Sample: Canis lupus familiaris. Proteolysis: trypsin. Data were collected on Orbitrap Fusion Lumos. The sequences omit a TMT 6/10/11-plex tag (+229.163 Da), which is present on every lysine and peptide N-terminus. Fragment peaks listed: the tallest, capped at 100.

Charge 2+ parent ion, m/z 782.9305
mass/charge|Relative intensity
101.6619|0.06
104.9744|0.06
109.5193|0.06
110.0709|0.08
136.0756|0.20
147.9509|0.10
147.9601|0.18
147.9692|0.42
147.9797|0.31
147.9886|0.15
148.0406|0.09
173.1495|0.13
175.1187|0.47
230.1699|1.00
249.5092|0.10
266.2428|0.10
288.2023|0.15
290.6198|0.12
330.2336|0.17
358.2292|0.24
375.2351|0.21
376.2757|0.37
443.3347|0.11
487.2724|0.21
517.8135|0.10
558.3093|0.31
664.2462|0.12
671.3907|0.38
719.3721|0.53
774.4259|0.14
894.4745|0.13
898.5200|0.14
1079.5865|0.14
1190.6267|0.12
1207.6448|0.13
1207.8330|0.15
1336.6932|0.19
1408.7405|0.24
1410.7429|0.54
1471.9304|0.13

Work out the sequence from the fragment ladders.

The 2+ precursor ion, m/z 782.9305, has neutral mass 1563.846 Da.

y fragments, read from the C-terminus, starting with one water and one proton (19.018):
y1 175.1187: +156.1009 = R
y2 288.2023: +113.0836 = L/I
y3 375.2351: +87.0328 = S
y? 894.4745: +519.2394 = a stretch that the mass alone does not identify
Taking the last y ion from MH+ leaves 670.38 = a stretch that the mass alone does not identify

b fragments, read from the N-terminus, starting with one proton (1.007):
b1 358.2292: +357.2219 = Q with the terminal +229.16
b2 487.2724: +129.0432 = E
b3 558.3093: +71.0369 = A
b4 671.3907: +113.0814 = L/I
b6 898.5200: +227.1293 = a gap (could be A + R, or L/I + N, or Q + V, in either order)
b8 1190.6267: +292.1067 = a gap (could be E + Y, in either order)
From the end of the b ladder to the whole peptide (MH+, less water): 356.22 = a stretch that the mass alone does not identify

Sequence with mass gaps: QEAL(227.1293 Da)(292.1067 Da)SLR. Any L could be I.

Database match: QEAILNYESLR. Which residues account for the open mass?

227.1293 = LN (calculated 227.127)
292.1067 = YE (calculated 292.106)
Calculated mass 1563.846 Da; observed 1563.846 Da.

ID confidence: 99%
Peak annotations: 136.0756 (imm Y), 175.1187 (y1), 230.1699 (intact tag), 288.2023 (y2), 330.2336 (a1), 358.2292 (b1), 375.2351 (y3), 487.2724 (b2), 558.3093 (b3), 671.3907 (b4), 894.4745 (y7), 898.5200 (b6), 1190.6267 (b8)